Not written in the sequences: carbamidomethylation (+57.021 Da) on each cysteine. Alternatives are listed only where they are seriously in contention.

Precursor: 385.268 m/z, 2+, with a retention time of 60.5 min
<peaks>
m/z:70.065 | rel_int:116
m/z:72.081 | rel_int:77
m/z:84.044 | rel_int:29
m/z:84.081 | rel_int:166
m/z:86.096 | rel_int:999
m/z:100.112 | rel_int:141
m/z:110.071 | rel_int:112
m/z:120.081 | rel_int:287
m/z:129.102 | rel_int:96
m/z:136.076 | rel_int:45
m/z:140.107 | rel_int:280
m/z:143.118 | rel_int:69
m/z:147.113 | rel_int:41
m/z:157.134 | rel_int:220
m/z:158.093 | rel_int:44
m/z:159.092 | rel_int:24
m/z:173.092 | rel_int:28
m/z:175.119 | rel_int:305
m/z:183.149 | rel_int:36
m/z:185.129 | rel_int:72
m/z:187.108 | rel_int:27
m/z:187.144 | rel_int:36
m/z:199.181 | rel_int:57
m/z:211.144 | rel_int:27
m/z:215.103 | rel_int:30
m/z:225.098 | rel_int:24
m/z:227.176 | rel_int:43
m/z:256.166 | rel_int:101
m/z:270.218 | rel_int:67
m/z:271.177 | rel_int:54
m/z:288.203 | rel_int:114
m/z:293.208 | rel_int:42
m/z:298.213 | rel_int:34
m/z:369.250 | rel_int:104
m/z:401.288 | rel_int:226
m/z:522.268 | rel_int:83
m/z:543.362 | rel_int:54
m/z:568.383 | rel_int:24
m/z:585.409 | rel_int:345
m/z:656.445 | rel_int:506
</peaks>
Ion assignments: 175.119 = y1 +R; 288.203 = y2 +L; 401.288 = y3 +I; 543.362 = y5 +AA; 656.445 = y6 +L; 227.176 = b2 +IL; 298.213 = b3 +A; 369.250 = b4 +A; 158.093 = y1-NH3; 271.177 = y2-NH3; 199.181 = a2; 270.218 = a3; 157.134 = internal-LA-CO; 185.129 = internal-LA; 256.166 = internal-LAA; 86.096 = imm. L/I
Interpretation: ILAAILR, probability 15%; IIAAILR, probability 15%; LIAAILR, probability 15%; LIAALLR, probability 15%
Neutral mass: 768.521 Da

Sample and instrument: The study's record names Escherichia coli and Homo sapiens. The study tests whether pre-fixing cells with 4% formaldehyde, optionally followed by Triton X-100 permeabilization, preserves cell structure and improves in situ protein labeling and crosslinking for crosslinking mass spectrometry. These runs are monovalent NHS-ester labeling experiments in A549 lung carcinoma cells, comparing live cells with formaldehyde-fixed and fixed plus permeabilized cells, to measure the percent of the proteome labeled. Experimental condition: strain: A549; material: cells; treatment: no fixation; dose: 1 mM labeling reagent; time: 30 min labeling; medium: Ham's F-12K with 10% FBS. The protein sample was treated with trypsin for digestion. The instrument in this experiment was Orbitrap Eclipse; ions were fragmented by HCD.